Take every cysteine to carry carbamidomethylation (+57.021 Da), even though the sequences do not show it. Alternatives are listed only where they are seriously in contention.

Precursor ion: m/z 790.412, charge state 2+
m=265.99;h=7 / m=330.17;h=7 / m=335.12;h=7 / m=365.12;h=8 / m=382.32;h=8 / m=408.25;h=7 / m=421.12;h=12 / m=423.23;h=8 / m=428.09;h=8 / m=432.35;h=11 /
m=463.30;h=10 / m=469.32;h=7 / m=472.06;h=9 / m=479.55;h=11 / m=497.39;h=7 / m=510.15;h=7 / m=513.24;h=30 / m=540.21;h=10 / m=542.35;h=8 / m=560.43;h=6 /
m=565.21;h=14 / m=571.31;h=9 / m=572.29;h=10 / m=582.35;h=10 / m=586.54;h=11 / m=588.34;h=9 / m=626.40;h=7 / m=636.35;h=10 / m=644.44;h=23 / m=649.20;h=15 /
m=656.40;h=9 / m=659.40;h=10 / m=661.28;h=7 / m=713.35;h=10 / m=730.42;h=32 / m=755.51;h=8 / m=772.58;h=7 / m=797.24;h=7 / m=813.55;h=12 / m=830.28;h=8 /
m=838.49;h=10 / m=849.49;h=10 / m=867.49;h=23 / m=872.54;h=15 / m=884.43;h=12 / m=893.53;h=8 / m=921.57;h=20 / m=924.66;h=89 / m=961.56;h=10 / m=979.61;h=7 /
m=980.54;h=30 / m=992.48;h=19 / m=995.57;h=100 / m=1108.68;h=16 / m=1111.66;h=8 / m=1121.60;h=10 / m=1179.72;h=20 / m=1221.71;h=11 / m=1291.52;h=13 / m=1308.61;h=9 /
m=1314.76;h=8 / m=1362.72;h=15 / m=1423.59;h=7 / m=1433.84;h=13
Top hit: AAEEALAGHAAEVAAAK - 99%
Calculated mass: 1578.8002 Da
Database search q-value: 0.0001
Precursor neutral mass: 1578.809 Da
Assignments:
y6	588.34
y7	659.40
y8	730.42
y9	867.49
y10	924.66
y11	995.57
y12	1108.68
y13	1179.72
y14	1308.61
b7	656.40
b8	713.35
b10	921.57
b11	992.48
b12	1121.60
b15	1362.72
b16	1433.84
y6-NH3	571.31
y9-H2O	849.49
a10	893.53

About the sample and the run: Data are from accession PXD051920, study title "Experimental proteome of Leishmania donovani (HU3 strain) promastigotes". This one is from Leishmania donovani. Sample conditions: strain: HU3; material: promastigote cells; time: mid-logarithmic growth phase; medium: RPMI with 10% fetal bovine serum and hemin. Cleaved with trypsin. Tandem mass spectra were obtained on LTQ Orbitrap Velos. The fragment scans are low resolution (about ±0.5 m/z).